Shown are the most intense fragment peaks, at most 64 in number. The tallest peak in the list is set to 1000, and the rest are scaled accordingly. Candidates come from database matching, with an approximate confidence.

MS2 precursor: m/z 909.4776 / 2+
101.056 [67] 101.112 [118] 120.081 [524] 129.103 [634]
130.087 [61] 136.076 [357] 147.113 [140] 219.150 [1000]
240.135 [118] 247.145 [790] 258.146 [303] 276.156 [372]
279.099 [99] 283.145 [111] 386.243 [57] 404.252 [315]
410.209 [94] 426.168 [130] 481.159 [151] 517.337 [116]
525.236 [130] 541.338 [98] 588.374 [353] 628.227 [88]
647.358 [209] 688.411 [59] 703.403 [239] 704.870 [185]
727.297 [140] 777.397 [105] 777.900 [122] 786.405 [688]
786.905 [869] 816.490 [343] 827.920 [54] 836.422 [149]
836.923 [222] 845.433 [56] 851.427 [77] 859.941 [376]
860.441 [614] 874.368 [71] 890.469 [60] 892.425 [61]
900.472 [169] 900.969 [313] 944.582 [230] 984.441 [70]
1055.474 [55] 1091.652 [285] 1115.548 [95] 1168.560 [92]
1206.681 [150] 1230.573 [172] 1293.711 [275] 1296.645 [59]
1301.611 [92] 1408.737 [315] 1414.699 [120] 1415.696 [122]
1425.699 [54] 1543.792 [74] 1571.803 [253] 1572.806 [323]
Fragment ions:
- y1, 147.113
- y2, 276.156
- y3, 404.252
- y4, 517.337
- y5, 588.374
- y6, 703.403
- y7, 816.490
- y8, 944.582
- y9, 1091.652
- y10, 1206.681
- y11, 1293.711
- y11^2+, 647.358
- y12, 1408.737
- y12^2+, 704.870
- y13, 1571.803
- y13^2+, 786.405
- y14^2+, 859.941
- b2, 247.145
- b3, 410.209
- b4, 525.236
- b6, 727.297
- b7, 874.368
- b9, 1115.548
- b10, 1230.573
- b11, 1301.611
- b12, 1414.699
- b14^2+, 836.422
- y1-18, 129.103
- y1-17, 130.087
- y2-18, 258.146
- y3-18, 386.243
- y13-18^2+, 777.397
- y14-17^2+, 851.427
- a2, 219.150
- precursor-18^2+, 900.472
- precursor-17^2+, 900.969
- YD internal, 279.099
- FYD internal, 426.168
- YDSD internal, 481.159
- imm F, 120.081
- imm Y, 136.076
- y13-18^2+ 13C, 777.900
- y13^2+ 13C, 786.905
- b14^2+ 13C, 836.923
- y14^2+ 13C, 860.441
- b12 13C, 1415.696
- y13 13C, 1572.806
Putative peptide: VFYDSDFKLDALKEK [99%]
Modifications: none
Molecular formula: C85H128N18O26
Precursor mass error: +8.8 ppm
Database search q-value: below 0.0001
Protein match: Ketol-acid reductoisomerase (NADP(+)) (ilvC, Q6LZH4)
Precursor neutral mass: 1816.941 Da
Residues whose order the peaks leave open: none

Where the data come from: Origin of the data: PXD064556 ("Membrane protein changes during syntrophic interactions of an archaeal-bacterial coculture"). Species in the dataset: Nitratidesulfovibrio vulgaris str. Hildenborough and Methanococcus maripaludis S2. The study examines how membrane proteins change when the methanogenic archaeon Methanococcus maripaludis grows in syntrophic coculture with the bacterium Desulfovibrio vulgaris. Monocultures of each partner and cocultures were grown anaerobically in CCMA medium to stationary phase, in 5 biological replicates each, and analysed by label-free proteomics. The sample: material: whole cells; medium: CCMA medium, anaerobic, 37 °C; time: stationary phase. Digestion enzyme: trypsin. For these measurements the instrument was Orbitrap Exploris 480 and fragmentation was done by HCD.